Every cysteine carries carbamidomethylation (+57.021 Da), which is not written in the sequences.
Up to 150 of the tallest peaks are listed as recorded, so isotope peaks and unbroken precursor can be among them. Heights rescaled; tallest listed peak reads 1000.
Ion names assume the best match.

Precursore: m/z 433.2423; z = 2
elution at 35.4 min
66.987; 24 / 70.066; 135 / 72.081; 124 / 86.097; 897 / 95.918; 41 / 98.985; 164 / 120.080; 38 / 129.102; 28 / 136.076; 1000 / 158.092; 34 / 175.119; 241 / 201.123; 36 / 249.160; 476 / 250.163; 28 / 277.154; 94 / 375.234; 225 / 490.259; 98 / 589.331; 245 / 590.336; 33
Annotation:
175.119,y(1)
375.234,y(3)
490.259,y(4)
589.331,y(5)
277.154,b(2)
158.092,y(1)-NH3
249.160,a(2)
201.123,internal TV
72.081,immonium V
86.097,immonium L/I
136.076,immonium Y
250.163,a(2) iso1
590.336,y(5) iso1
Candidates, best first:
1. LYVDTVR (0.98)
Formula: C39H64N10O12
Matched intensity: 89%
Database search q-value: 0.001
Neutral mass: 864.470 Da

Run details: Sample: Microbacterium sp. LEw-1055. Recorded for this sample: strain: Viu22. Proteolysis: trypsin. For these measurements the instrument was Q Exactive HF.